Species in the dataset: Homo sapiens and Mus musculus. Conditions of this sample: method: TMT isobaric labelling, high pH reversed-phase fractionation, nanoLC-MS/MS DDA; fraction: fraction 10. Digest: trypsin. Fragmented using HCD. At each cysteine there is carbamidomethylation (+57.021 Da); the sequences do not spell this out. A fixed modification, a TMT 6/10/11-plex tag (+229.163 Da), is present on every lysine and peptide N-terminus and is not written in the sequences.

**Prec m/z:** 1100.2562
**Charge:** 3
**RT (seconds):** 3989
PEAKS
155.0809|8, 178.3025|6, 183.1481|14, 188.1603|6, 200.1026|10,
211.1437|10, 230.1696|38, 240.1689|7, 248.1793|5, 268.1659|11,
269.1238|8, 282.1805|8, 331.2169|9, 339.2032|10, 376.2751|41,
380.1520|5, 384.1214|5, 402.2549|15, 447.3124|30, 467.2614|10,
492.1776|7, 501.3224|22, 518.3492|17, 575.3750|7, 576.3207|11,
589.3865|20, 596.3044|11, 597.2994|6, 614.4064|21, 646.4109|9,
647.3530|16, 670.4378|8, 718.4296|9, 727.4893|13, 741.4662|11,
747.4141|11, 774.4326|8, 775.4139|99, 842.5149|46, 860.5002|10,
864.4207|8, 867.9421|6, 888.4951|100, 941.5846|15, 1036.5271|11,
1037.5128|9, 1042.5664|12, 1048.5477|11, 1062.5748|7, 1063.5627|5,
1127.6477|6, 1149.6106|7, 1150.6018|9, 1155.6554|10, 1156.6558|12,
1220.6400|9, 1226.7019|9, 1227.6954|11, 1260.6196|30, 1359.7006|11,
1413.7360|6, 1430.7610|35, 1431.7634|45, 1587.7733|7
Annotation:
* 376.2751 = y1
* 447.3124 = y2
* 518.3492 = y3
* 589.3865 = y4
* 718.4296 = y5
* 1062.5748 = y8
* 1149.6106 = y9
* 1220.6400 = y10
* 1430.7610 = y12
* 576.3207 = b4
* 647.3530 = b5
* 775.4139 = b6
* 888.4951 = b7
* 1042.5664 = b9
* 1155.6554 = b10
* 1226.7019 = b11
* 501.3224 = y3-NH3
* 1413.7360 = y12-NH3
* 1063.5627 = y19-H2O^2+
* 747.4141 = a6
* 860.5002 = a7
* 155.0809 = int. PG
* 183.1481 = int. LP-CO
* 200.1026 = int. AQ
* 211.1437 = int. LP
* 268.1659 = int. LPG
* 282.1805 = int. PIA
* 339.2032 = int. QLP
* 467.2614 = int. PGLAQ
* 596.3044 = int. PGLAQE
* 230.1696 = intact tag
* 1156.6558 = b10 iso1
* 1227.6954 = b11 iso1
* 1431.7634 = y12 iso1
Best candidate: GTTSAQLPGLAQENATVPIASSQEEAAAK
Assignment confidence: almost certain, 98%
Modified residues: only the fixed ones; Molecular formula: C135[13C]8H238N36[15N]2O50; Calculated monoisotopic mass: 3297.7458 Da; Precursor error: +0.3 ppm; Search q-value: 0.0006; From protein: Protein phosphatase 1 regulatory subunit 21 (Ppp1r21, Q3TDD9); Neutral mass: 3297.747 Da; Order not shown by the fragments: G1-S4, P8-G9, Q12-V17, P18-I19, S22-E24